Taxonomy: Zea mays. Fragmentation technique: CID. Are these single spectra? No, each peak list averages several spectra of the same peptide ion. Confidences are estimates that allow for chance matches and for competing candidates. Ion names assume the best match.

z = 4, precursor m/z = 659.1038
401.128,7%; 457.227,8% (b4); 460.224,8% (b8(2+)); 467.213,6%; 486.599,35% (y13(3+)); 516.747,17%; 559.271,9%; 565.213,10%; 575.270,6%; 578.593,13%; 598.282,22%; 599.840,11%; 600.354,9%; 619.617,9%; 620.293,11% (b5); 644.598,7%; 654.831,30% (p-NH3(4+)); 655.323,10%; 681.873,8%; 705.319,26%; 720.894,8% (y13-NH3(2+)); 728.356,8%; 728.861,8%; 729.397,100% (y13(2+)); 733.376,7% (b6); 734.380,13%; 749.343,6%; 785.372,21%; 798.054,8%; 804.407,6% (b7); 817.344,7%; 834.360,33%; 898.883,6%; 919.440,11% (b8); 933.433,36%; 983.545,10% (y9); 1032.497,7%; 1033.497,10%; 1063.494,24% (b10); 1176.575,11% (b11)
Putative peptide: KAEQYLADSGIPYTIIRPGGLQDK
Assignment confidence: 90%
Mods: none
Calculated mass: 2632.3861 Da
Share of listed intensity explained: 45%
Bond coverage: 8 of 23
Order not shown by the fragments: K1-Q4, S9-G10, P12-I15, I16-K24